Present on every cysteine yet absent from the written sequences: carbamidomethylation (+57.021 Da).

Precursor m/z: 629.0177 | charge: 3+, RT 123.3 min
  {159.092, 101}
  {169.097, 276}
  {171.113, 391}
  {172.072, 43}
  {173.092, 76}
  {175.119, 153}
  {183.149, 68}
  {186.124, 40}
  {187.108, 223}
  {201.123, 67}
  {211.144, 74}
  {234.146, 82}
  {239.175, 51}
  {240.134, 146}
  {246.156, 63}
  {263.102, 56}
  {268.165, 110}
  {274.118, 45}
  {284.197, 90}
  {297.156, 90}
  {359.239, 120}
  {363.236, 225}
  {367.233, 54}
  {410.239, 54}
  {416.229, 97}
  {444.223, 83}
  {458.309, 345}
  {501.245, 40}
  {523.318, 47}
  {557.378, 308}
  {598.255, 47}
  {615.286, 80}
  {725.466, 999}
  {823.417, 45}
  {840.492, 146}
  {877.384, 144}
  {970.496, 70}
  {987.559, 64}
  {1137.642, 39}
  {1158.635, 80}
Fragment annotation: 169.097 is int. PA, 171.113 is b2, 172.072 is int. GN, 175.119 is y1, 183.149 is int. LP-28, 211.144 is int. LP, 240.134 is int. PAA, 246.156 is y2, 263.102 is int. FD, 268.165 is int. PAV, 284.197 is b3, 297.156 is int. PAAG, 359.239 is y3, 363.236 is y7^2+, 367.233 is int. PAVV, 444.223 is int. PAAGF, 458.309 is y4, 501.245 is int. PAAGFG, 523.318 is b6, 557.378 is y5, 725.466 is y7, 840.492 is y8, 987.559 is y9, 1158.635 is y11
Leading candidate: AVLPAAGFGNFDPAVVIAR (prob. 0.99)
Elemental formula: C88H137N23O23
Monoisotopic mass: 1884.0258 Da
Cleavages seen: 12 of 18
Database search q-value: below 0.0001
Protein match: Glutamate-1-semialdehyde 2,1-aminomutase (hemL, Q5LT17)
Protein positions: 16-34
Taxon: Ruegeria pomeroyi
Order taken from the database: A1-V2, P4-A6, G7-F8, G9-N10, P13-A14

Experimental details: The study covers Alteromonas macleodii and Ruegeria pomeroyi DSS-3. Digest: trypsin. Instrument: Orbitrap Fusion.